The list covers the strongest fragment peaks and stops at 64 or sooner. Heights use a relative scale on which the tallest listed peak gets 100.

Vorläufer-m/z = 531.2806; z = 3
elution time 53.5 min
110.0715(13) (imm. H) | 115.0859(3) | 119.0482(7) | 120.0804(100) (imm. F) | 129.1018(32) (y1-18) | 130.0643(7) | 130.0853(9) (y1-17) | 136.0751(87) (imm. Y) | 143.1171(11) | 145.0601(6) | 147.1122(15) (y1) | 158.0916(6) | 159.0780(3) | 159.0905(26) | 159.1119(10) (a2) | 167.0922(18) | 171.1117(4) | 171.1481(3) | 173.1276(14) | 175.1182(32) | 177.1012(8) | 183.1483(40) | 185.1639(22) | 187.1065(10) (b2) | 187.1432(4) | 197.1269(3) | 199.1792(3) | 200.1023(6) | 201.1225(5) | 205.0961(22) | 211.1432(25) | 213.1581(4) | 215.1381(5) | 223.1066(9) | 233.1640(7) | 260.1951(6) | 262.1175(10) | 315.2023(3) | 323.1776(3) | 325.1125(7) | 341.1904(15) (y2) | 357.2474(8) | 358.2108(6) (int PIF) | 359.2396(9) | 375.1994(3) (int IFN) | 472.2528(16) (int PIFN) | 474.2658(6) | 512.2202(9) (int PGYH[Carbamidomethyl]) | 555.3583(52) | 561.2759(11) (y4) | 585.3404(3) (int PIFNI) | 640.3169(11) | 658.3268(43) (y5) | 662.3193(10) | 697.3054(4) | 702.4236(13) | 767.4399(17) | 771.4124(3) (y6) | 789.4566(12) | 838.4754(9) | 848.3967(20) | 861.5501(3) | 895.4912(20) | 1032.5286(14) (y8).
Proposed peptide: VSYPIFNIPGYH[Carbamidomethyl]K, 0.90
Formula: C77H110N18O19
Calculated monoisotopic mass: 1590.8195 Da
Share of listed intensity explained: 43%
Bond coverage: 7 of 12
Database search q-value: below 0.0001
Protein match: phosphoenolpyruvate carboxykinase (ATP) (ptpepck, F1SXA3)
Protein positions: 404-416
Organism: Phaeodactylum tricornutum
Residues the ladder does not order: V1-S2, Y3-I5, F6-N7, G10-Y11

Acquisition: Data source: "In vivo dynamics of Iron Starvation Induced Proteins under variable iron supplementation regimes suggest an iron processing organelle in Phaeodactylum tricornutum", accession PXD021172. The sample derives from Phaeodactylum tricornutum. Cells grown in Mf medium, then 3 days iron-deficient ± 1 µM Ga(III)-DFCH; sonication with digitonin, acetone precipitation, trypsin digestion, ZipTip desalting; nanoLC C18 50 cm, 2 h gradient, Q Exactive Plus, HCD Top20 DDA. Digestion enzyme: trypsin. Measured on Q Exactive Plus.